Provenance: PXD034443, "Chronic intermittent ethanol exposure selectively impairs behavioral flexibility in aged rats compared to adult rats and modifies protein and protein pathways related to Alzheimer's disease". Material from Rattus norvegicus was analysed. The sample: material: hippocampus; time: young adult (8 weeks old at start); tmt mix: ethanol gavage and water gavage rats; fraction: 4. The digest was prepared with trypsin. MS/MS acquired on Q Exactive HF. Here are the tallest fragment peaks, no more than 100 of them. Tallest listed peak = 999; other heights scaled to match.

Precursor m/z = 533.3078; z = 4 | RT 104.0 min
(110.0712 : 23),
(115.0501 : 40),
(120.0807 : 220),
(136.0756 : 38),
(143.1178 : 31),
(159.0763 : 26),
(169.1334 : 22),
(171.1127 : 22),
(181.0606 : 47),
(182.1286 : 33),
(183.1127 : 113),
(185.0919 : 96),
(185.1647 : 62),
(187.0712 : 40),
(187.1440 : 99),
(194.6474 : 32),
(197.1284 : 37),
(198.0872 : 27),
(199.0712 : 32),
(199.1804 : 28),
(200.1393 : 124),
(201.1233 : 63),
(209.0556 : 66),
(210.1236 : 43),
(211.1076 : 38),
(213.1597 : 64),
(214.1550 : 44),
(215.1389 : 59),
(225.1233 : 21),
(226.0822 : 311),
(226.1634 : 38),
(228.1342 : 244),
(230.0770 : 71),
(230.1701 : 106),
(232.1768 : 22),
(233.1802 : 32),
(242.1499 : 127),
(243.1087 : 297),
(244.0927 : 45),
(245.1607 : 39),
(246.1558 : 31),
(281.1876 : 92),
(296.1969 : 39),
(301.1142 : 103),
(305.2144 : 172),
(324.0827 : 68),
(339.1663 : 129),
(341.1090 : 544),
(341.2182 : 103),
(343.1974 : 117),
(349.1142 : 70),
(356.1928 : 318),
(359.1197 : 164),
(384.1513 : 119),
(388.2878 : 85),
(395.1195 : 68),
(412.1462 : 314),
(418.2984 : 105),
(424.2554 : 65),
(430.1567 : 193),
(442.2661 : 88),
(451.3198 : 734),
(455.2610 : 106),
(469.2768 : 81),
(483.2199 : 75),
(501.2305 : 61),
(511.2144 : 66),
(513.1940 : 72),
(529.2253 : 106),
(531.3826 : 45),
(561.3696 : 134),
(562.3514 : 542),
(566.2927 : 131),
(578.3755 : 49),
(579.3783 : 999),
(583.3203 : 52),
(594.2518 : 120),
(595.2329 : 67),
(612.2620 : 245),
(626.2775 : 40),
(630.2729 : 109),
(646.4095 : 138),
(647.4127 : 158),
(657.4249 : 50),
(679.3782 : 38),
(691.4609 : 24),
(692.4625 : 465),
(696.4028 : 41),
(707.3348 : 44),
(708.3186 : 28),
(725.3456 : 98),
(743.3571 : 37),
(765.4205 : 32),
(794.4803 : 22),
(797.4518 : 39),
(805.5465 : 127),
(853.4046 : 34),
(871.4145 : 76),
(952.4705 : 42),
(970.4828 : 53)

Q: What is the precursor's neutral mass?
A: 2129.202 Da, found by subtracting 1.00728 from the m/z and multiplying the difference by 4.

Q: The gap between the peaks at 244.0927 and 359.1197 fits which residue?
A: Delta = 115.0270; match: aspartate (D) (residue mass 115.0269).

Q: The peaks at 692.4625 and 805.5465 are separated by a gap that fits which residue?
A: With a residue mass of 113.0841, leucine or isoleucine (L/I) matches the gap of 113.0840.

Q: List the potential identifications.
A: ENDAVTIQVLNQLIQK[+304.2071]
Confidence: high, 99%

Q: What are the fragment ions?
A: y1 at 451.3198 | y1++ at 226.1634 | y2 at 579.3783 | y3 at 692.4625 | y4 at 805.5465 | b2 at 244.0927 | b3 at 359.1197 | b4 at 430.1567 | b5 at 529.2253 | b6 at 630.2729 | b7 at 743.3571 | b8 at 871.4145 | b9 at 970.4828 | y2-H2O at 561.3696 | y2-NH3 at 562.3514 | b2-H2O at 226.0822 | b3-H2O at 341.1090 | b4-H2O at 412.1462 | b5-H2O at 511.2144 | b6-H2O at 612.2620 | b7-H2O at 725.3456 | b8-H2O at 853.4046 | b9-H2O at 952.4705 | a5 at 501.2305 | int(AV-CO) at 143.1178 | int(DA-CO) at 159.0763 | int(AV) at 171.1127 | int(VT-H2O) at 183.1127 | int(VL-CO) at 185.1647 | int(DA) at 187.0712 | int(TI-CO) at 187.1440 | int(TI-H2O) at 197.1284 | int(QV-CO) at 200.1393 | int(VT) at 201.1233 | int(VL) at 213.1597 | int(IQ-CO) at 214.1550 | int(TI) at 215.1389 | int(QV) at 228.1342 | int(ND) at 230.0770 | int(IQ) at 242.1499 | int(NQ) at 243.1087 | int(NDA) at 301.1142 | int(IQV) at 341.2182 | int(TIQ) at 343.1974 | int(LNQ) at 356.1928 | int(VTIQ) at 442.2661 | int(QVLN) at 455.2610 | int(LNQL) at 469.2768 | whole tag at 305.2144